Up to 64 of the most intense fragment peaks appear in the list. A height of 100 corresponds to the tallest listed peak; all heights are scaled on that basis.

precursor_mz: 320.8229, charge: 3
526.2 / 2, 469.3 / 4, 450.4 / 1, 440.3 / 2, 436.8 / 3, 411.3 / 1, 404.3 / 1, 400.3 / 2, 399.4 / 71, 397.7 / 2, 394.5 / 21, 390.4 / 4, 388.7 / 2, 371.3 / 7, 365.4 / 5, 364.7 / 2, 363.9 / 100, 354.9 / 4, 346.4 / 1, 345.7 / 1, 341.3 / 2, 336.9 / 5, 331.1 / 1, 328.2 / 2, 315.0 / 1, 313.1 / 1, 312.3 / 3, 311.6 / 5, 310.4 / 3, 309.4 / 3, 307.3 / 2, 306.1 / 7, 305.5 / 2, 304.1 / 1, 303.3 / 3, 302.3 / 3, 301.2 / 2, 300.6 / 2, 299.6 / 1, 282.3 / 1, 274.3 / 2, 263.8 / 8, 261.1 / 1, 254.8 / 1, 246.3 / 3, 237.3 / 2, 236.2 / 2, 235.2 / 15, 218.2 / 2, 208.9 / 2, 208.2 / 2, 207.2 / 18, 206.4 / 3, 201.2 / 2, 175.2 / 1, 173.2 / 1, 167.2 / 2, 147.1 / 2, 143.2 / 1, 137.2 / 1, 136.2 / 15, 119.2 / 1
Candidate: YAAEDHVR
Chance of being right: 0.99
Elemental formula: C41H61N13O14
Theoretical neutral mass: 959.4461 Da
Precursor mass error: +0.8 ppm
Share of listed intensity explained: 63%
Bond coverage: 4 of 7
Residues whose order the peaks leave open: D5-R8
Annotated peaks:
- 363.9: y6++
- 399.4: y7++
- 207.2: a2+
- 235.2: b2+
- 136.2: immonium Y
- 263.8: y4++
- 306.1: b3+
- 526.2: y4+

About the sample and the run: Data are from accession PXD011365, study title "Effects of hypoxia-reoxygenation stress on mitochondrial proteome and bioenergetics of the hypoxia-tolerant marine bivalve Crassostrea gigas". Derived from Magallana gigas. Experimental condition: material: gill mitochondria; extract: phosphoprotein-enriched mitochondrial proteins. Peptides were generated by digestion with trypsin. Expect fragment mass errors of up to 0.5 m/z.